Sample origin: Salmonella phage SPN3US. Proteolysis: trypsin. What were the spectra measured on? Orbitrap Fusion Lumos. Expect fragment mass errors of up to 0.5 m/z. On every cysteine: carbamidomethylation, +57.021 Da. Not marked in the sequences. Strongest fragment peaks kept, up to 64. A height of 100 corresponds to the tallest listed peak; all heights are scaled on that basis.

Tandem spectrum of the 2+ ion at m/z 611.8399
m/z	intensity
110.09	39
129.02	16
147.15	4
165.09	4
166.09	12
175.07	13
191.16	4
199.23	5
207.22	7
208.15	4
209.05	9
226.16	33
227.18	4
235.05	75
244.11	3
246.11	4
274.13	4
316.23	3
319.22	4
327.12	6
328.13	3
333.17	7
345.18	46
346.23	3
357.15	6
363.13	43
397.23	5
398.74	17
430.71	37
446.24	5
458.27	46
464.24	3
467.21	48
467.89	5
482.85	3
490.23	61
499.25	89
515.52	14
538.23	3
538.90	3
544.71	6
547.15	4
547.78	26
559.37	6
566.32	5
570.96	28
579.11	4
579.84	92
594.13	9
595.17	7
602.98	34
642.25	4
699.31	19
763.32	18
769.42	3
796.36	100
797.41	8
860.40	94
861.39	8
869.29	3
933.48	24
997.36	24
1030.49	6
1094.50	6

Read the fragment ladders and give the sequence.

The 2+ precursor ion, m/z 611.8399, has neutral mass 1221.665 Da.

In the y series, reading runs from the C-terminus and begins at water plus a proton (19.018):
y1 175.07: +156.05 = R
y2 246.11: +71.04 = A
y3 333.17: +87.06 = S
y4 446.24: +113.07 = L/I
y5 559.37: +113.13 = L/I
y7 763.32: +203.95 = a gap (could be F + G, or G + M(+15.99), in either order)
y8 860.40: +97.08 = P
y9 997.36: +136.96 = H
y10 1094.50: +97.14 = P
Remainder from the last y ion to MH+: 128.17 = K/Q

Take a proton (1.007) as the start and read the b series from the N-terminus:
b2 226.16: +225.15 = a gap (could be K/Q + P, in either order)
b3 363.13: +136.97 = H

Combined: (K/Q)PHP[203.95 Da]LLSAR. These steps give only the mass of each gap. Mass does not tell L from I, so L stands for either.

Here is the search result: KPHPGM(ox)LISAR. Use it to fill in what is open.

GM(ox) weighs 204.057, for the gap of 203.95.
The whole peptide comes to 1221.665 Da, against 1221.665 measured.

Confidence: 99%
What each peak is:
110.09 → Imm-H
175.07 → y_1
209.05 → b_2-NH3
226.16 → b_2
246.11 → y_2
333.17 → y_3
345.18 → b_3-H2O
363.13 → b_3
430.71 → y_8++
446.24 → y_4
499.25 → y_9++ or b_5-H2O
547.78 → y_10++
559.37 → y_5
602.98 → parent-H2O++
763.32 → y_7
860.40 → y_8
861.39 → y_8 isotope
997.36 → y_9
1030.49 → b_10-H2O
1094.50 → y_10